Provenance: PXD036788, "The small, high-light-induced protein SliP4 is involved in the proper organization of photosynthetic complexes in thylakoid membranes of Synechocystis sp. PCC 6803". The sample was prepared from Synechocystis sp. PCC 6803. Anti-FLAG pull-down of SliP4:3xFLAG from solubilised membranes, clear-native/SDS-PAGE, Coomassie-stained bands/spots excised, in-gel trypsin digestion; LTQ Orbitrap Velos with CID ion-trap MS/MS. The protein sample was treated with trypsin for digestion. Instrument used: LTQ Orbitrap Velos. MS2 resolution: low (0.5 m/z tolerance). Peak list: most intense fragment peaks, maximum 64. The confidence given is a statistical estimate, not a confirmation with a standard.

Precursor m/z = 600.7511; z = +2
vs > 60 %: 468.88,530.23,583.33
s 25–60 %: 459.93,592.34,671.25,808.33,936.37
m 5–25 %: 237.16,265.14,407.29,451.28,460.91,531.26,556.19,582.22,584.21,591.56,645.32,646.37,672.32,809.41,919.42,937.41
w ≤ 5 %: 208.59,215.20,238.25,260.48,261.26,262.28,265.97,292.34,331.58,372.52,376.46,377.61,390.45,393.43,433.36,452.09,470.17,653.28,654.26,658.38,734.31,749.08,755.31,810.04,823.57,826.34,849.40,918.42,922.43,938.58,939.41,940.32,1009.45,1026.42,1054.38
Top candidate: TYQM[Dioxidation]DPGNSR (90%)
Modified residues: dioxidation on M4
Chemical formula: C47H73N15O20S
Error: -0.0 ppm
Intensity explained: 70%
Bonds covered: 7 of 9
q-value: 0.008
Source protein: Delta-aminolevulinic acid dehydratase (hemB, P77969)
Location: 222-231
Fragment matches: 237.16 a2; 262.28 y2; 265.14 b2; 433.36 y4; 459.93 y8-H2O^2; 468.88 y8^2; 530.23 y5; 531.26 y5 isotope; 556.19 b4; 591.56 parent-H2O^2; 645.32 y6; 646.37 y6 isotope; 653.28 b5-H2O; 671.25 b5; 672.32 b5 isotope; 808.33 y7; 809.41 y7 isotope; 918.42 y8-H2O; 919.42 y8-NH3; 922.43 b8-NH3; 936.37 y8; 937.41 y8 isotope; 939.41 b8; 940.32 b8 isotope; 1009.45 b9-NH3; 1026.42 b9